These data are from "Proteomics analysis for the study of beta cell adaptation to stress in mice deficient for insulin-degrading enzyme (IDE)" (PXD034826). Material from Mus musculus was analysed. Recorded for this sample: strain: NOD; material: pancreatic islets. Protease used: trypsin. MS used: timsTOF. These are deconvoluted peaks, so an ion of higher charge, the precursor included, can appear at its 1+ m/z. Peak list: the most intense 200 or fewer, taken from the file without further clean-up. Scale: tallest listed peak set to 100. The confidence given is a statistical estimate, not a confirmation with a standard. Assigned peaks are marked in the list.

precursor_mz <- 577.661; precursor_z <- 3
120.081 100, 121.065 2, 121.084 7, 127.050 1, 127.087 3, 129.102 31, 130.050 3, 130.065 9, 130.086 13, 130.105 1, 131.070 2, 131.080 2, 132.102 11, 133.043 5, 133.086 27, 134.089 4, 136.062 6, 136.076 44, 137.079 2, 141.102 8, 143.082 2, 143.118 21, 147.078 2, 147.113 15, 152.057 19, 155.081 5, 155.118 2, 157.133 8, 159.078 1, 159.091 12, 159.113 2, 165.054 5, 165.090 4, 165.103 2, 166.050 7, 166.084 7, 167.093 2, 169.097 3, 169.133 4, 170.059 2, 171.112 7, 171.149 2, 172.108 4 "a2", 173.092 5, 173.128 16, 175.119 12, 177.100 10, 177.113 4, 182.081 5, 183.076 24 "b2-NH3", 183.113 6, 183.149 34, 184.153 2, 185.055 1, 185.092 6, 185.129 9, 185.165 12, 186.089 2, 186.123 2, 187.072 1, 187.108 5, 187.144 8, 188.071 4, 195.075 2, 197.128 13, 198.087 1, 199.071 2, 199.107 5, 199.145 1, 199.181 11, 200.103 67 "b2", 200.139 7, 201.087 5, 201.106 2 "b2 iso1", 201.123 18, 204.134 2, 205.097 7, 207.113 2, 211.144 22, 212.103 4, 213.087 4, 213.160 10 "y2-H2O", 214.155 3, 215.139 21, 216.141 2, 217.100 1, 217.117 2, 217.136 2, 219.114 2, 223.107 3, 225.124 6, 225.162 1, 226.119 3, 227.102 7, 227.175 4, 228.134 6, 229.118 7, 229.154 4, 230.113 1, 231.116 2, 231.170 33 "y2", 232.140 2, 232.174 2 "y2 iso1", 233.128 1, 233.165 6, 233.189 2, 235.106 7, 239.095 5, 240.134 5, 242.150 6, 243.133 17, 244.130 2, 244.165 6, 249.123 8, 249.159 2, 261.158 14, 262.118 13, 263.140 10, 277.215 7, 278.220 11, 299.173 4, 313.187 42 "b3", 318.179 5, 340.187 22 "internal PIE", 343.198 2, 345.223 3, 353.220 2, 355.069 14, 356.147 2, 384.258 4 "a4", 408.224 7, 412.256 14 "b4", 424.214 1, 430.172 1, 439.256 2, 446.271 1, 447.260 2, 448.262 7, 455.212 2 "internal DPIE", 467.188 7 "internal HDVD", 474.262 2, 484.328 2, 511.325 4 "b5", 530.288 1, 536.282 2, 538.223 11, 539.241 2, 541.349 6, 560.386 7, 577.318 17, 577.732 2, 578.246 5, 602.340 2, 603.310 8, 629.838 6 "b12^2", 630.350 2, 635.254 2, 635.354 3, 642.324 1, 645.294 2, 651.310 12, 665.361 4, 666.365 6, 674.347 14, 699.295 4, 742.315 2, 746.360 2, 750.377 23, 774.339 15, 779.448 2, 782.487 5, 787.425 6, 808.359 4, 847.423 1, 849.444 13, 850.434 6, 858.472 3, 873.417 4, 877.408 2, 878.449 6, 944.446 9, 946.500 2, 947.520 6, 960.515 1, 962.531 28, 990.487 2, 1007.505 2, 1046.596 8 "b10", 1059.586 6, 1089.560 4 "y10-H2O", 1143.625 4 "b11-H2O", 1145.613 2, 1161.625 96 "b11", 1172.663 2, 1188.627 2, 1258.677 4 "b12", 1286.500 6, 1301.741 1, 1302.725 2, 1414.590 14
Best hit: AQLVVIAHDVDPIELV [0.99]
Formula: C79H131N19O24
Monoisotopic mass: 1729.9614 Da
Matched intensity: 23%
Protein match: Large ribosomal subunit protein eL8 (Rpl7a, P12970)
Precursor neutral mass: 1729.961 Da
Cleavage: one end was not made by the enzyme